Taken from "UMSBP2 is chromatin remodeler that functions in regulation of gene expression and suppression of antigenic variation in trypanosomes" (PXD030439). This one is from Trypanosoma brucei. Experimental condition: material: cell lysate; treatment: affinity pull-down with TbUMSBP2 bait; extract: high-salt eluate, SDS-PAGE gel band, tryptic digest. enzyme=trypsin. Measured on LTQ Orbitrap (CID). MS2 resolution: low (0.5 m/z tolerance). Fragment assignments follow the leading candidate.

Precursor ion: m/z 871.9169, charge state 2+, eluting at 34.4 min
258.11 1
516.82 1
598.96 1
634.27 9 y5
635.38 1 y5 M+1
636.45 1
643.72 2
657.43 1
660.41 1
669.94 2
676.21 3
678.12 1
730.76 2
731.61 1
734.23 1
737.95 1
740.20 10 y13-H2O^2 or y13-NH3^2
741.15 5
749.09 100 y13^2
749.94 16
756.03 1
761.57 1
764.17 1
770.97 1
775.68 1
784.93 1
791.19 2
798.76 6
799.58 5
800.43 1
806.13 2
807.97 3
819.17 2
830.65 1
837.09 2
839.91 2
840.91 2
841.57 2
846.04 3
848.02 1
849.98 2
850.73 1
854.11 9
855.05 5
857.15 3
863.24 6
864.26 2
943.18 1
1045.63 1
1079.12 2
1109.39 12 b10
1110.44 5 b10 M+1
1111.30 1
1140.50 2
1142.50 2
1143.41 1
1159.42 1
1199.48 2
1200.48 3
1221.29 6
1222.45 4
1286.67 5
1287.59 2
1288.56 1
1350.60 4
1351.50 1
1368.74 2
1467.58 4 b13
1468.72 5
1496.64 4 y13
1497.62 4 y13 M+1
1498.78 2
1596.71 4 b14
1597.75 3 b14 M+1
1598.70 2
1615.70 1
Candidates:
1. FVPISGWQGDNMIEK and a sodium ion in place of a proton (+21.982 Da), position not fixed by the fragments (highly likely)
Measured neutral mass: 1741.819 Da